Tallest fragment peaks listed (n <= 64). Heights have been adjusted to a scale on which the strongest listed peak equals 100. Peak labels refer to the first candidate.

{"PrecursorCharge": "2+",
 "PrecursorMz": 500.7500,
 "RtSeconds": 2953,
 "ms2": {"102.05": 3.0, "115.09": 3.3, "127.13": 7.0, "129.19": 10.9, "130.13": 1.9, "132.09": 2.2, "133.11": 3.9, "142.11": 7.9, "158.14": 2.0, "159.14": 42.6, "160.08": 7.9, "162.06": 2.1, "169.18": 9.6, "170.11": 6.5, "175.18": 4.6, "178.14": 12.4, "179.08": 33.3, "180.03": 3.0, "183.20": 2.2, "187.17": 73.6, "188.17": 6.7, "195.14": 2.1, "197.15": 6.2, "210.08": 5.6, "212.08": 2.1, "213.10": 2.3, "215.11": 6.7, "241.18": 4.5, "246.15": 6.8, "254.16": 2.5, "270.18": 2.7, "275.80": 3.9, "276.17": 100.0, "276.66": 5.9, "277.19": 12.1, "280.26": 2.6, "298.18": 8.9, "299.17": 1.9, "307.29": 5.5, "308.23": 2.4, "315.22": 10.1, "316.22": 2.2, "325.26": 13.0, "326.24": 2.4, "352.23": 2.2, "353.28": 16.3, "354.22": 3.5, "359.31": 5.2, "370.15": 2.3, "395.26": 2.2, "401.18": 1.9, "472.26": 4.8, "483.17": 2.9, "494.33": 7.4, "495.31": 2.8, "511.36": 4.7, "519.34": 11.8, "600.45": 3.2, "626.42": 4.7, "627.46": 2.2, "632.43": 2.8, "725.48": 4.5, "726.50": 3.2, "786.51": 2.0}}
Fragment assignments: 179.08 = y1 +C(+57.02), 276.17 = y2 +P, 472.26 = y4 +PV, 600.45 = y5 +K, 215.11 = b2 +DV, 401.18 = b3 +W, 626.42 = b5 +KP, 725.48 = b6 +V, 197.15 = b2-H2O, 511.36 = b4-H2O, 187.17 = a2, 159.14 = imm W, 627.46 = b5 13C
Leading candidate: DVWKPVPC(+57.02), probability 0.98
Mods: carbamidomethylation on C8; Chemical formula: C46H69N11O12S; Precursor mass error: +0.7 ppm; Cleavages seen: 6 of 7; Termini: one end was not made by the enzyme

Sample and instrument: Protease: trypsin. Precursor fragmentation: HCD. Fragment masses are of low resolution, good to about 0.5 m/z.